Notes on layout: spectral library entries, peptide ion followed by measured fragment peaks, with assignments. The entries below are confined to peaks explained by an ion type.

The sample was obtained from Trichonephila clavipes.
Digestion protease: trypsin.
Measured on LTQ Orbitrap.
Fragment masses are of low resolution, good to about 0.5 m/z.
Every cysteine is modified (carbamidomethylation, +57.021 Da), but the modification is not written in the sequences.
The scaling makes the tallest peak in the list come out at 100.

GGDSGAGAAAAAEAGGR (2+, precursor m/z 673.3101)
<peaks>
1171.3 -- 6 "b16"
1114.4 -- 18 "b15"
1096.4 -- 4 "b15-H2O"
1057.3 -- 28 "b14"
1029.5 -- 12 "y13"
986.3 -- 25 "b13"
972.5 -- 15 "y12"
968.5 -- 8 "b13-H2O"
901.4 -- 77 "y11"
857.4 -- 30 "b12"
844.6 -- 26 "y10"
839.3 -- 15 "b12-H2O"
786.2 -- 38 "b11"
773.4 -- 100 "y9"
768.4 -- 27 "b11-H2O"
715.2 -- 37 "b10"
702.4 -- 90 "y8"
697.3 -- 35 "b10-H2O"
664.2 -- 47 "parent-H2O++"
644.3 -- 40 "b9"
631.4 -- 77 "y7"
626.2 -- 39 "b9-H2O"
573.2 -- 28 "b8"
560.4 -- 70 "y6"
558.9 -- 5 "y14++"
555.3 -- 39 "b8-H2O"
502.3 -- 5 "b7"
489.2 -- 41 "y5"
484.2 -- 13 "b7-H2O"
445.1 -- 18 "b6"
427.2 -- 15 "b6-H2O"
360.3 -- 30 "y4"
317.2 -- 4 "b4"
289.2 -- 20 "y3"
232.2 -- 6 "y2"
</peaks>
Assignment confidence: secure

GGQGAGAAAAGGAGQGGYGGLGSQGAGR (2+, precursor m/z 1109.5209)
<peaks>
1987.0 -- 7 "b26"
1915.8 -- 9 "b25"
1847.8 -- 6 "y23"
1720.0 -- 32 "y21"
1648.9 -- 49 "y20"
1643.7 -- 6 "b22"
1586.6 -- 33 "b21"
1577.7 -- 55 "y19"
1506.8 -- 100 "y18"
1455.5 -- 6 "b20-H2O"
1449.7 -- 36 "y17"
1398.8 -- 9 "b19-H2O"
1392.8 -- 12 "y16"
1359.5 -- 20 "b18"
1341.7 -- 10 "b18-H2O"
1321.7 -- 68 "y15"
1303.5 -- 7 "y15-H2O"
1264.4 -- 21 "y14"
1247.8 -- 6 "y14-NH3"
1196.4 -- 12 "b17"
1136.7 -- 45 "y13"
1121.4 -- 8 "b16-H2O"
1082.5 -- 26 "b15"
1079.7 -- 17 "y12"
1064.5 -- 17 "b15-H2O"
1052.6 -- 17 "y26++"
1022.5 -- 18 "y11"
979.4 -- 6 "y25-H2O++"
924.5 -- 8 "y23++"
897.4 -- 10 "b13"
859.5 -- 41 "y10"
802.6 -- 14 "y9"
751.3 -- 20 "b11-H2O"
745.4 -- 10 "y8"
694.4 -- 27 "b10-H2O"
632.4 -- 31 "y7"
623.4 -- 21 "b9-H2O"
552.4 -- 13 "b8-H2O"
481.1 -- 9 "b7-H2O"
</peaks>
Assignment confidence: secure

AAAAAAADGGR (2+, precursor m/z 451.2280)
<peaks>
759.5 -- 15 "y9"
727.6 -- 9 "b10"
689.4 -- 2 "y8 isotope"
688.4 -- 21 "y8"
617.4 -- 62 "y7"
613.3 -- 12 "b8"
546.4 -- 100 "y6"
499.2 -- 2 "b7 isotope"
498.1 -- 37 "b7"
476.4 -- 7 "y5 isotope"
475.4 -- 78 "y5"
442.3 -- 40 "parent-H2O++"
427.2 -- 49 "b6"
405.3 -- 3 "y4 isotope"
404.3 -- 48 "y4"
386.2 -- 2 "y4-H2O"
380.3 -- 10 "y9++"
356.2 -- 67 "b5"
328.2 -- 9 "a5"
289.1 -- 20 "y3"
285.1 -- 22 "b4"
257.1 -- 4 "a4"
232.2 -- 5 "y2"
214.1 -- 10 "b3"
</peaks>
Assignment confidence: secure

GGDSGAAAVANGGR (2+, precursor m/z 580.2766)
<peaks>
928.3 -- 4 "b12"
911.4 -- 3 "b12-NH3"
871.3 -- 13 "b11"
854.3 -- 9 "b11-NH3"
853.4 -- 4 "b11-H2O"
843.5 -- 15 "y10"
786.6 -- 13 "y9"
758.4 -- 3 "b10 isotope"
757.3 -- 40 "b10"
739.3 -- 10 "b10-H2O"
716.4 -- 5 "y8 isotope"
715.3 -- 56 "y8"
686.3 -- 58 "b9"
668.3 -- 30 "b9-H2O"
644.4 -- 67 "y7"
627.4 -- 4 "y7-NH3"
587.3 -- 2 "b8"
574.5 -- 2 "y6 isotope"
573.5 -- 59 "y6"
571.5 -- 72 "parent-H2O++"
569.2 -- 18 "b8-H2O"
556.3 -- 5 "y6-NH3"
555.4 -- 2 "y6-H2O"
523.3 -- 5 "y12++"
516.0 -- 35 "b7"
498.2 -- 19 "b7-H2O"
475.4 -- 2 "y5 isotope"
474.3 -- 100 "y5"
445.2 -- 17 "b6"
427.3 -- 14 "b6-H2O"
403.3 -- 51 "y4"
374.2 -- 4 "b5"
356.0 -- 3 "b5-H2O"
317.2 -- 5 "b4"
289.1 -- 19 "y3 or a4"
175.1 -- 2 "y1"
</peaks>
Assignment confidence: secure